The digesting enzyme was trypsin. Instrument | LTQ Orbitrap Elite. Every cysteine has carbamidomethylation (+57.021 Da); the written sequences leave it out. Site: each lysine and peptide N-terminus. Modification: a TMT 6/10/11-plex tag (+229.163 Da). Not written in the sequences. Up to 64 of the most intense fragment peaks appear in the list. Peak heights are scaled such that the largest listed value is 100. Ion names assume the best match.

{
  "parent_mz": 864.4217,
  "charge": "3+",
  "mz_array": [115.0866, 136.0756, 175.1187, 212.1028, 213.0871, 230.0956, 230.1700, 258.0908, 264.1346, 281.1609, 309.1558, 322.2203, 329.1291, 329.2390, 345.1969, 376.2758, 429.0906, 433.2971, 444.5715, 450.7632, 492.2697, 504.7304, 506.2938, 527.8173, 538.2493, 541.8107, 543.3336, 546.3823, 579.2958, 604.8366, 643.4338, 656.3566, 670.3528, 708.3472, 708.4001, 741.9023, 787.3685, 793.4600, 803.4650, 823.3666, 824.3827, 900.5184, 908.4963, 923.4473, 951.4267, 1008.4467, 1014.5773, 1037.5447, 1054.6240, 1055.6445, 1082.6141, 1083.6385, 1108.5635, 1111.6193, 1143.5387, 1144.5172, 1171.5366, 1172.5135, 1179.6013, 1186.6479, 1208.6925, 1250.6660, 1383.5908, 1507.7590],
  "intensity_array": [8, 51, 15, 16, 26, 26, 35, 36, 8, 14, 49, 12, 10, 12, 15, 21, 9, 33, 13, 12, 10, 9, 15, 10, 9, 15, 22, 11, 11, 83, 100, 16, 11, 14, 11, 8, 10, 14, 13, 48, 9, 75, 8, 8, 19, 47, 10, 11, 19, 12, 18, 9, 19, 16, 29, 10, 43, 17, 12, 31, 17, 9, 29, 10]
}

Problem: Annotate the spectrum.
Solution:
376.2758: y1 +K
433.2971: y2 +G
546.3823: y3 +L
643.4338: y4 +P
322.2203: y4++
803.4650: y5 +C
900.5184: y6 +P
450.7632: y6++
1111.6193: y8 +PN
604.8366: y9++ +P
345.1969: b1 +D
492.2697: b2 +F
579.2958: b3 +S
708.3472: b4 +E
823.3666: b5 +D
951.4267: b6 +Q
1008.4467: b7 +G
1383.5908: b10 +YPD
212.1028: internal PN
213.0871: internal PD
230.0956: internal PC-CO
258.0908: internal PC
309.1558: internal PPN
136.0756: Y immonium
230.1700: intact tag

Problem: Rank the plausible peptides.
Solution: DFSEDQGYPDPPNPCPLGK (99%)

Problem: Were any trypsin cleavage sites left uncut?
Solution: None present.

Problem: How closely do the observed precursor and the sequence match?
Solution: Calculated m/z 864.4211 implies an error of +0.7 ppm.

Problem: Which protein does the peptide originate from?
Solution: Neuroendocrine protein 7B2 (Scg5, P27682), residues 104 to 122.

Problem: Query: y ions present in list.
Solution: y1, y2, y3, y4, y5, y6, y8 and y9.